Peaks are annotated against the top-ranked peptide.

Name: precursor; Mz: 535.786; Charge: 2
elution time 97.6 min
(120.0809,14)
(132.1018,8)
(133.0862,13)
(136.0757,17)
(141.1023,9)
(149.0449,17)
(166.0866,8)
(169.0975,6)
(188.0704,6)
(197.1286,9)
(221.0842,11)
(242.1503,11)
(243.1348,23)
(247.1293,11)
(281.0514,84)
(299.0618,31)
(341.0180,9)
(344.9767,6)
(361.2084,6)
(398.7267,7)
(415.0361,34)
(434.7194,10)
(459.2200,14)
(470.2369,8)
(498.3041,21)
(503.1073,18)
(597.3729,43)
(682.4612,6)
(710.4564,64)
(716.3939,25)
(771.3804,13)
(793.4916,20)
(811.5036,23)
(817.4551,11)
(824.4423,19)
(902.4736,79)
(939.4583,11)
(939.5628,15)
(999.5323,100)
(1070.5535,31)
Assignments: 132.1018 (y1) | 247.1293 (y2) | 716.3939 (y6) | 902.4736 (y7) | 999.5323 (y8) | 169.0975 (b2) | 824.4423 (b7) | 470.2369 (b8++) | 141.1023 (a2)
Call: APWDRVVDL (99%)
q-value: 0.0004
Residues whose order the peaks leave open: D4-V7

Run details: Organism of origin: Homo sapiens. Experimental condition: material: primary tumor tissue (colon); clinical group: mucinous adenocarcinoma; extract: HLA class I peptides (W6/32 immunoprecipitation). These peptides were analyzed without prior protease digestion. The instrument was Orbitrap Ascend.